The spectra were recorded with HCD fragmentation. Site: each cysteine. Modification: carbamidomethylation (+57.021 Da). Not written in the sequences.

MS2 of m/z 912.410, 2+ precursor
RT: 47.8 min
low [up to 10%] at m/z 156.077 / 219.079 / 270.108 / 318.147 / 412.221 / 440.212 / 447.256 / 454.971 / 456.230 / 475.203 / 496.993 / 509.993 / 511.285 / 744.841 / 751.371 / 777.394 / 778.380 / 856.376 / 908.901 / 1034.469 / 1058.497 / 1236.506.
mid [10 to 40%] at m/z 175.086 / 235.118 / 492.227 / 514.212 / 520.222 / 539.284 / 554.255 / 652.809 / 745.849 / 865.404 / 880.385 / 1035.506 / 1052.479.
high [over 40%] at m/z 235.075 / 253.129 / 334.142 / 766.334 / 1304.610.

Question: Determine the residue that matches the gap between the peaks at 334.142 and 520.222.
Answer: The difference is 186.080, which corresponds to tryptophan (W), residue mass 186.079.

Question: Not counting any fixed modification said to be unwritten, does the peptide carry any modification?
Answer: Yes, the peptide bears oxidation on M2.

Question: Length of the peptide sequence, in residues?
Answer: The peptide is 17 residues long.

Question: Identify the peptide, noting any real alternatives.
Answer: SM[+15.9949]VWPGDGLVPDTAEPH
Assignment confidence: high
Alternatives: n/a

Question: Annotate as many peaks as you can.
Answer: {"156.08": "y1", "235.08": "b2", "235.12": "y2-H2O", "253.13": "y2", "270.11": "int(PGD)", "334.14": "b3", "440.21": "int(PGDGL)", "492.23": "a4", "514.21": "int(PDTAE)", "520.22": "b4", "539.28": "int(PGDGLV)", "554.26": "y5", "652.81": "y13++", "745.85": "y14++", "766.33": "y7", "865.40": "y8", "1035.51": "y10", "1058.50": "b10", "1304.61": "y13"}